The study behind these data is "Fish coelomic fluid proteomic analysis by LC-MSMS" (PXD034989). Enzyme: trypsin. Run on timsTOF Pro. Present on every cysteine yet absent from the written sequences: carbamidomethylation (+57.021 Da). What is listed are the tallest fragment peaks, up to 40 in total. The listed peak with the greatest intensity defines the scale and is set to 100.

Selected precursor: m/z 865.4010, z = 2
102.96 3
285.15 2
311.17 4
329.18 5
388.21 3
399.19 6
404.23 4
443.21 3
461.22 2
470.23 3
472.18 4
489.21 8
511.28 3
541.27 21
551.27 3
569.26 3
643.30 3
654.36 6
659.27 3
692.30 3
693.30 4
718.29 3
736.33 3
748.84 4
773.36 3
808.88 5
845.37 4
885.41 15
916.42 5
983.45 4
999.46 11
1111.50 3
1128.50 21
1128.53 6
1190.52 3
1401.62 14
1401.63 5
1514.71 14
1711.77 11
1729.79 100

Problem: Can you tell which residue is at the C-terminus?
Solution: Lysine (K)

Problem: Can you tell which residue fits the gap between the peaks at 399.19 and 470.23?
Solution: The observed gap, 71.04, agrees with the residue mass of alanine (A), 71.04.

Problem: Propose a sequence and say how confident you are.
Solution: {"NTLCIENACIAAHDK": 0.99}

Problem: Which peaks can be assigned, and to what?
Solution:
1729.79	parent
1128.50	y10
541.27	y5
885.41	y8
1514.71	y13
999.46	y9
489.21	b4
654.36	y6
399.19	y3
329.18	b3
1401.63	y12
916.42	b8
472.18	b4-NH3
311.17	b3-H2O
845.37	b7
748.84	y13-H2O^2
443.21	y8^2
1111.50	y10-NH3
692.30	y12-H2O^2
470.23	y4
461.22	a4

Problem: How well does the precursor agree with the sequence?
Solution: Calculation gives m/z 865.4034, hence an error of -2.8 ppm.